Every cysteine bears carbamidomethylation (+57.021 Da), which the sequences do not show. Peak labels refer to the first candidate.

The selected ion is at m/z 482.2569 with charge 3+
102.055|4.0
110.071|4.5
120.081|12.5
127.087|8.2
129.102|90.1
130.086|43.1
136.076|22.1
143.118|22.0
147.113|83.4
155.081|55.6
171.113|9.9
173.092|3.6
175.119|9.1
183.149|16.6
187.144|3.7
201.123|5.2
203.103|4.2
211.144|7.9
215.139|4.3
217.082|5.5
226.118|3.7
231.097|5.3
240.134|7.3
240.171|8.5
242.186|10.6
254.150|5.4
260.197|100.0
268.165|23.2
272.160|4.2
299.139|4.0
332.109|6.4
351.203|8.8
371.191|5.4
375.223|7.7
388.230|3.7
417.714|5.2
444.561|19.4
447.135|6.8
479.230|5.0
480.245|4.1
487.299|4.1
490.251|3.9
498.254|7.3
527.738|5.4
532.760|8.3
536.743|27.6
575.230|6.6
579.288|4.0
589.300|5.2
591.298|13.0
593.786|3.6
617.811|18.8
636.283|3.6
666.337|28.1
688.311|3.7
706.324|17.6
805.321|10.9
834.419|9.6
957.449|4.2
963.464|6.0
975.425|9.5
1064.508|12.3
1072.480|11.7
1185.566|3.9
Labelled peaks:
m/z 102.055: imm E
m/z 127.087: int PG-28
m/z 129.102: y1-18
m/z 130.086: y1-17
m/z 143.118: int GI-28
m/z 147.113: y1
m/z 155.081: int PG
m/z 171.113: int GI
m/z 183.149: a2
m/z 187.144: int IT-28
m/z 203.103: int TE-28
m/z 211.144: b2
m/z 215.139: int IT
m/z 217.082: int DT
m/z 231.097: int TE
m/z 240.171: a3
m/z 242.186: y2-18
m/z 254.150: int GIT-18
m/z 260.197: y2
m/z 268.165: b3
m/z 272.160: int GIT
m/z 332.109: int DTD
m/z 375.223: y3
m/z 417.714: y7^2
m/z 444.561: y12^3
m/z 447.135: int DTDD
m/z 490.251: y4
m/z 498.254: int PGITE
m/z 532.760: y9^2
m/z 589.300: y10^2
m/z 591.298: y5
m/z 617.811: y11^2
m/z 666.337: y12^2
m/z 688.311: y6-18
m/z 706.324: y6
m/z 834.419: y7
m/z 963.464: y8
m/z 1064.508: y9
m/z 1185.566: b11
Top hit: LPGITEKDTDDIK (0.99)
Formula: C62H105N15O24
Precursor mass error: +2.2 ppm
Bonds covered: 12 of 12
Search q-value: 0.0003
Neutral mass: 1443.749 Da

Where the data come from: Proteins were proteolysed with trypsin. The mass spectrometer used was Q Exactive, with HCD as the fragmentation method.